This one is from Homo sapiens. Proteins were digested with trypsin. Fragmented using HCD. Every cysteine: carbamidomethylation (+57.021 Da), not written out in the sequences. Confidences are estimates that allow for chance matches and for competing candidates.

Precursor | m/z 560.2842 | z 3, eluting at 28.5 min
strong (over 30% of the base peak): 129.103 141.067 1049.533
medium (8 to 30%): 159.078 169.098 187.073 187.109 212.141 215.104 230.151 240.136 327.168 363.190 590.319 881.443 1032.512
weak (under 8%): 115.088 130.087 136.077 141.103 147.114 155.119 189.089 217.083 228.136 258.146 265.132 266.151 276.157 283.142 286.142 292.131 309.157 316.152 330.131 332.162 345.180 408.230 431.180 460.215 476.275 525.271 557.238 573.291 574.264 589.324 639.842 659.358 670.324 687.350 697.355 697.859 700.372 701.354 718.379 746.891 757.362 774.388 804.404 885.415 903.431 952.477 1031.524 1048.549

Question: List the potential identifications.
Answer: ADVDTKPAYQNLSQ(+0.98)K
Est. probability: 99%
Alternative assignments: none found

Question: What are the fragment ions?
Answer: 1049.533 y9; 129.103 y1-H2O; 187.073 b2; 159.078 a2; 230.151 int(TK); 187.109 int(DV-CO); 590.319 y5; 363.190 y3; 881.443 y7; 169.098 int(PA); 215.104 int(DV); 1032.512 y9-NH3; 212.141 int(TK-H2O); 525.271 y9++; 718.379 y6; 136.077 imm Y; 687.350 int(PAYQNL); 952.477 y8; 701.354 y6-NH3; 147.114 y1; 258.146 a3; 476.275 y4; 217.083 int(DT); 589.324 y10++; 1031.524 y9-H2O; 697.859 y12++ isotope; 639.842 y11++; 130.087 y1-NH3; 345.180 y3-H2O; 332.162 int(PAY); 292.131 int(YQ); 697.355 y12++; 276.157 y2; 141.103 int(PA-CO); 286.142 b3; 316.152 int(VDT); 573.291 y5-NH3; 574.264 int(PAYQN); 228.136 int(NL); 431.180 int(DVDT); 700.372 y6-H2O; 330.131 int(DVD); 189.089 int(DT-CO); 804.404 y14++; 746.891 y13++